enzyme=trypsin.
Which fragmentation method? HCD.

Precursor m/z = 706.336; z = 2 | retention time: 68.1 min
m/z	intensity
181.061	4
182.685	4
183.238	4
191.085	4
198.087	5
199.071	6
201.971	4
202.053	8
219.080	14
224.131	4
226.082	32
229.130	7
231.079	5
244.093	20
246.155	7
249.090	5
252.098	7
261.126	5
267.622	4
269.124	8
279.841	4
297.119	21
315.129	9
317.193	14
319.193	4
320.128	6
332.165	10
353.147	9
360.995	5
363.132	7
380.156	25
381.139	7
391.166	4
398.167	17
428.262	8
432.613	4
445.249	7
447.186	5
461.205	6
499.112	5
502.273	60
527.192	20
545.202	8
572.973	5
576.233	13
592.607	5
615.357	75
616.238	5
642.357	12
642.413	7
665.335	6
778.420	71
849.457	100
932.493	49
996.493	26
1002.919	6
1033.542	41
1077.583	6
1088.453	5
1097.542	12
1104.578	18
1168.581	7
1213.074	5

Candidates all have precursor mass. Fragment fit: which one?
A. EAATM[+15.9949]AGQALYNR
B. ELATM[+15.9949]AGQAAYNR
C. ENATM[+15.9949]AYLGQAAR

Candidate C. The b and y ion matches total 0 for A, 0 for B and 12 for C.

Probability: 99%
Annotated peaks: y8 = 849.457, y6 = 615.357, y7 = 778.420, y5 = 502.273, y9-CH4SO = 932.493, y10-CH4SO = 1033.542, b2-H2O = 226.082, y9 = 996.493, b3-H2O = 297.119, b2 = 244.093, y11-CH4SO = 1104.578, b4-H2O = 398.167, internal-M[+15.9949]A = 219.080, y3 = 317.193, y10 = 1097.542, b3 = 315.129, b5-H2O = 545.202, y2-NH3 = 229.130, y4 = 445.249, y11 = 1168.581, y2 = 246.155, internal-ATM[+15.9949] = 320.128, b6-H2O = 616.238, internal-TM[+15.9949] = 249.090, internal-TM[+15.9949]-H2O = 231.079, internal-ATM[+15.9949]A = 391.166, internal-M[+15.9949]A-CO = 191.085